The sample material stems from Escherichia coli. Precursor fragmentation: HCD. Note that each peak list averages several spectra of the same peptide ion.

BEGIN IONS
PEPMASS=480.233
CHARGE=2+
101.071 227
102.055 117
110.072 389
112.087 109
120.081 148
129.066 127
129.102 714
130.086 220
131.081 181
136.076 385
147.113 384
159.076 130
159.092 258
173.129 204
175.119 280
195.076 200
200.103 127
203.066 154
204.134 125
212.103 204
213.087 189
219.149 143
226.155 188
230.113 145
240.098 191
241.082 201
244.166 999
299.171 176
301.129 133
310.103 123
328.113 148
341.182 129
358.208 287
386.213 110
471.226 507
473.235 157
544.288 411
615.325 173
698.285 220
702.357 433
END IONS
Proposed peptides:
1. QESAWNPK [99%]
Theoretical neutral mass: 958.4508 Da
Cleavages seen: 6 of 7
Protein match: Soluble lytic murein transglycosylase (slt, P0AGC3)
Organism: Escherichia coli
Stretches of unproven order: Q1-E2
Labelled peaks: y2 at 244.166, y1-H2O at 129.102, precursor-H2O²⁺ at 471.226, y6 at 702.357, y4 at 544.288, y1 at 147.113, y3 at 358.208, immonium W at 159.092, a1 at 101.071, b6-H2O at 698.285, y1-NH3 at 130.086, NP internal at 212.103, b2-NH3 at 241.082, b2-H2O at 240.098, y2-H2O at 226.155, SA-CO internal at 131.081, y5 at 615.325, b3-NH3 at 328.113, a2 at 230.113, WN internal at 301.129, SA internal at 159.076, y3-NH3 at 341.182, immonium E at 102.055